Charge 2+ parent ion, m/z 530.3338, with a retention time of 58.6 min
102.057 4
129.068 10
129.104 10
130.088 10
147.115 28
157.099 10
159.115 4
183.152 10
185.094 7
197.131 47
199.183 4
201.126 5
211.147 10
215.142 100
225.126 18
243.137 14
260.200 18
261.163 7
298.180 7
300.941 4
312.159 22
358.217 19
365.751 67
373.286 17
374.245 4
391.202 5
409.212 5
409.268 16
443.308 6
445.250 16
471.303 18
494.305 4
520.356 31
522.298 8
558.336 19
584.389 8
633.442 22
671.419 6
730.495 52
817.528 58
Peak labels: 147.115 = y1, 260.200 = y2, 373.286 = y3, 520.356 = y4, 633.442 = y5, 730.495 = y6, 365.751 = y6^2, 817.528 = y7, 409.268 = y7^2, 243.137 = b2, 129.104 = y1-18, 130.088 = y1-17, 225.126 = b2-18, 312.159 = b3-18, 409.212 = b4-18, 522.298 = b5-18, 102.057 = a1, 215.142 = a2, 157.099 = int SP-28, 183.152 = int PL-28, 185.094 = int SP, 201.126 = int IS, 211.147 = int PL, 261.163 = int LF, 298.180 = int ISP, 358.217 = int PLF, 445.250 = int SPLF, 471.303 = int PLFI, 584.389 = int PLFII
Proposed peptide: EISPLFIIK
Match probability: 0.99
Competing matches: none in contention
Calculated mass: 1058.6376 Da
Precursor error: +14.6 ppm
Explained intensity: 84%
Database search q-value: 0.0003
Precursor neutral mass: 1058.653 Da
Order not fixed by the main ion series: E1-I2

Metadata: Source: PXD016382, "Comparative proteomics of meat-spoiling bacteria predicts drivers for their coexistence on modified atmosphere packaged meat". Experimental condition: material: bacterial cells; medium: meat simulation medium; time: exponential growth phase. Enzyme: trypsin. Measured on Q Exactive HF-X (HCD).